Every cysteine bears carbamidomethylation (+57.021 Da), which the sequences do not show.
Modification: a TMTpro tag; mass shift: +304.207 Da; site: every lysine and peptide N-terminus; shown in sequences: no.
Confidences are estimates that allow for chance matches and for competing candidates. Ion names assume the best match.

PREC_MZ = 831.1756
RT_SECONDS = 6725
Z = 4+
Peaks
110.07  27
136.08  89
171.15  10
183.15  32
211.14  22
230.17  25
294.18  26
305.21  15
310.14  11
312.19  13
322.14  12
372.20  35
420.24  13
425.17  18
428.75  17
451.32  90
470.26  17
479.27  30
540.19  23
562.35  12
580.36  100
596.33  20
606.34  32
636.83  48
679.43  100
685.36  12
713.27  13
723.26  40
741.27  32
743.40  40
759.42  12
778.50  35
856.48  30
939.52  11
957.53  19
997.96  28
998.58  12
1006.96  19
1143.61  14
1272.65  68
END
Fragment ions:
110.07	Imm-H
136.08	Imm-Y
183.15	internal-PL-CO
211.14	internal-PL
294.18	internal-PLT-H2O
305.21	cleaved tag
310.14	internal-PPD
312.19	internal-PLT
322.14	internal-TGY
372.20	b4 2+
420.24	b1
425.17	internal-PPDD
428.75	b5 2+
451.32	y1
470.26	b6-H2O 2+
479.27	b6 2+
540.19	internal-PPDDD
562.35	y2-H2O
580.36	y2
606.34	b3
636.83	b8 2+
679.43	y3
685.36	b9 2+
743.40	b4
778.50	y4
856.48	b5
939.52	b6-H2O
957.53	b6
997.96	b16-H2O 2+
998.58	y6
1006.96	b16 2+
1143.61	b7
1272.65	b8
Top hit: DSVHLTWEPPDDDGGSPLTGYVVEK
Reliability: 99%
Explained intensity: 88%; Cleavages seen: 14 of 24; Protein's organism: Homo sapiens; Neutral mass: 3320.673 Da

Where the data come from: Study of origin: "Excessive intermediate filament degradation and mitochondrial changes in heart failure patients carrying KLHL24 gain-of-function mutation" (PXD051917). The sample under study is from Homo sapiens. Protein digestion was performed with trypsin. Acquired on Orbitrap Exploris 480 with HCD.